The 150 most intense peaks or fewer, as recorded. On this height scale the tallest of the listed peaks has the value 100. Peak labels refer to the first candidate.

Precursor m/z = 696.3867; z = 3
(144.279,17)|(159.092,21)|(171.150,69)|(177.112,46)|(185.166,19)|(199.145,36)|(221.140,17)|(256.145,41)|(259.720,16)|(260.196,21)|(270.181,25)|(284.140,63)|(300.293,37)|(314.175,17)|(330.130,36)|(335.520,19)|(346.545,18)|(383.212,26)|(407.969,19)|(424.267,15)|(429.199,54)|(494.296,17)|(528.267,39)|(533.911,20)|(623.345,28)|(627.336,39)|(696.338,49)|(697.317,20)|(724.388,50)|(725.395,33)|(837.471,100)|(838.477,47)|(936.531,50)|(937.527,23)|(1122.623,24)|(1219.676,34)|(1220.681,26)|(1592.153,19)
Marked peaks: 260.20 -> y2 +IK; 494.30 -> y4 +SF; 623.35 -> y5 +E; 724.39 -> y6 +T; 837.47 -> y7 +I; 936.53 -> y8 +V; 1122.62 -> y9 +W; 1219.68 -> y10 +P; 199.15 -> b2 +VV; 314.18 -> b3 +D; 429.20 -> b4 +D; 528.27 -> b5 +V; 627.34 -> b6 +V; 171.15 -> a2; 256.15 -> internal-PW-CO; 270.18 -> internal-VIG; 284.14 -> internal-PW; 330.13 -> internal-VDD; 159.09 -> imm W; 725.40 -> y6 13C; 838.48 -> y7 13C; 937.53 -> y8 13C; 1220.68 -> y10 13C
Sequences that fit: {"VVDDVVIGAPWVITESFIK": "near certain"}
Modified residues: none | Theoretical neutral mass: 2086.1350 Da | Species: Plasmodium falciparum | Precursor neutral mass: 2086.138 Da | Residues the ladder does not order: I7-A9, S16-F17, I18-K19

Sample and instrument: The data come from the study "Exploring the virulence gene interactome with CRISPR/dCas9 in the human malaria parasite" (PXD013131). This sample is of Plasmodium falciparum 3D7 origin. The sample: strain: 3D7. The digest was prepared with trypsin. MS2 spectra: HCD, acquired on Q Exactive HF-X.